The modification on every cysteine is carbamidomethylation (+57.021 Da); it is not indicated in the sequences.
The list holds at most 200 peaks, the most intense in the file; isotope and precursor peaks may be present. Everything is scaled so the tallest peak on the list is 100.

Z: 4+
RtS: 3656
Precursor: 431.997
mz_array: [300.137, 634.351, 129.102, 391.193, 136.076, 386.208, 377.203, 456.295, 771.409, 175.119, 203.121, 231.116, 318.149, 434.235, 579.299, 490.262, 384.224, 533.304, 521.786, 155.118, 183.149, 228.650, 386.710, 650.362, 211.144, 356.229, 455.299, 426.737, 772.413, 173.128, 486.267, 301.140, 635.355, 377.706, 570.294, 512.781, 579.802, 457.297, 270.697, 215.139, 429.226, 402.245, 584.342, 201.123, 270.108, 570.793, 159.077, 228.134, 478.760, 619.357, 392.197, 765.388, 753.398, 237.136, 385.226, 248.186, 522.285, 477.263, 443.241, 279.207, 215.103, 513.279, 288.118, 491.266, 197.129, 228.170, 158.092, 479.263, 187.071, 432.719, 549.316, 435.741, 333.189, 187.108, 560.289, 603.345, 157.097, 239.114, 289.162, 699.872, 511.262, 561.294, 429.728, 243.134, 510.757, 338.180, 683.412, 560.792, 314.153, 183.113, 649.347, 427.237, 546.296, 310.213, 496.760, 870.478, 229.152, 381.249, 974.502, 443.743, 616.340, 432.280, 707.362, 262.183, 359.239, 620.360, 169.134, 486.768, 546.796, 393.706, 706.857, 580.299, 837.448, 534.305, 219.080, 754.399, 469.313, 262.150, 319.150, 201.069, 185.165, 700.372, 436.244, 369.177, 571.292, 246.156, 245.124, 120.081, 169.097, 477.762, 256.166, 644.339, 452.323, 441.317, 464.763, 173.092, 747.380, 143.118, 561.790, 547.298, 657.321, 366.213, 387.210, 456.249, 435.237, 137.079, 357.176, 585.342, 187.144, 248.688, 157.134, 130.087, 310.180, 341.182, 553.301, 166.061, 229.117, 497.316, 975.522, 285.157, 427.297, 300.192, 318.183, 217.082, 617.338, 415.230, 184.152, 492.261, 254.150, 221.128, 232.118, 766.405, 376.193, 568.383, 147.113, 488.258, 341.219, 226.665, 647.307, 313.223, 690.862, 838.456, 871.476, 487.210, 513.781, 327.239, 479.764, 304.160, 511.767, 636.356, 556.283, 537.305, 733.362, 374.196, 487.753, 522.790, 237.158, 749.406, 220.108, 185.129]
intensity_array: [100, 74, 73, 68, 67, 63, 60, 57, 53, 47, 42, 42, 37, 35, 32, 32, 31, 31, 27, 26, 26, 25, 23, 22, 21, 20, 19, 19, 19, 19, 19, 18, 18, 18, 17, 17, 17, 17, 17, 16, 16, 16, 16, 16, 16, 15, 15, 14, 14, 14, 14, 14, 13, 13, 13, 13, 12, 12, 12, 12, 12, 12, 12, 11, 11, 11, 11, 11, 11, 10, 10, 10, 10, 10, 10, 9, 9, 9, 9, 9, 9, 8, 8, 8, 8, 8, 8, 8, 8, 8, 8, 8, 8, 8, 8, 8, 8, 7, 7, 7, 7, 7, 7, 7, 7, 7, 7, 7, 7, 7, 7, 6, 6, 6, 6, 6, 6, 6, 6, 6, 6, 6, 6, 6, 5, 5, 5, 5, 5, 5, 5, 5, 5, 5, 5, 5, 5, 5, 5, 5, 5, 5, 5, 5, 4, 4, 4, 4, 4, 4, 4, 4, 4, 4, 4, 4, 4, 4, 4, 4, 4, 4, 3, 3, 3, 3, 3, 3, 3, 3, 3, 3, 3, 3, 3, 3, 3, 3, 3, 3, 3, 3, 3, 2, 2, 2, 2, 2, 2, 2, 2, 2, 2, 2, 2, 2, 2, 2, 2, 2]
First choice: VKVGALDATVHTVTASR (0.99)
Share of listed intensity explained: 40%
Bond coverage: 14 of 16
Order not shown by the fragments: V1-K2, G4-A5
Explained peaks: 155.12: b_3-H2O 2+, 158.09: y_1-NH3, 175.12: y_1, 211.14: b_2-NH3, 228.13: internal VGA, 228.17: b_2, 245.12: y_2-NH3, 262.15: y_2, 270.11: internal DAT-H2O, 288.12: internal DAT, 310.21: b_3-NH3, 327.24: b_3, 333.19: y_3, 338.18: internal TVH, 341.22: internal VGAL, 356.23: internal KVGA, 357.18: internal GALD, 377.20: y_7-H2O 2+, 377.71: y_7-H2O 2+ isotope, 386.21: y_7 2+, 386.71: y_7 2+ isotope, 387.21: y_7 2+ 2nd isotope, 426.74: y_8-H2O 2+, 427.24: y_8-H2O 2+ isotope, 434.24: y_4, 435.24: y_4 isotope, 435.74: y_8 2+, 436.24: y_8 2+ isotope, 455.30: b_5, 477.26: y_9-H2O 2+, 477.76: y_9-H2O 2+ isotope, 486.27: y_9 2+, 486.77: y_9 2+ isotope, 512.78: y_10-H2O 2+, 513.28: y_10-H2O 2+ isotope, 513.78: y_10-H2O 2+ 2nd isotope, 521.79: y_10 2+, 522.29: y_10 2+ isotope, 522.79: y_10 2+ 2nd isotope, 533.30: y_5, 534.31: y_5 isotope, 537.31: b_11-H2O 2+, 568.38: b_6, 570.29: y_11-H2O 2+, 570.79: y_11-H2O 2+ isotope, 571.29: y_11-H2O 2+ 2nd isotope, 579.30: y_11 2+, 579.80: y_11 2+ isotope, 580.30: y_11 2+ 2nd isotope, 616.34: y_6-H2O, 617.34: y_6-H2O isotope, 634.35: y_6, 635.36: y_6 isotope, 636.36: y_6 2nd isotope, 683.41: b_7, 690.86: y_14-H2O 2+, 699.87: y_14 2+, 700.37: y_14 2+ isotope, 749.41: y_15 2+, 753.40: y_7-H2O, 754.40: y_7-H2O isotope, 771.41: y_7, 772.41: y_7 isotope, 870.48: y_8, 871.48: y_8 isotope

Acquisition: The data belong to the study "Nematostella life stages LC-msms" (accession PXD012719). The sample was obtained from Nematostella vectensis. Proteins were digested with trypsin. Acquisition details: instrument Q Exactive, fragmentation HCD.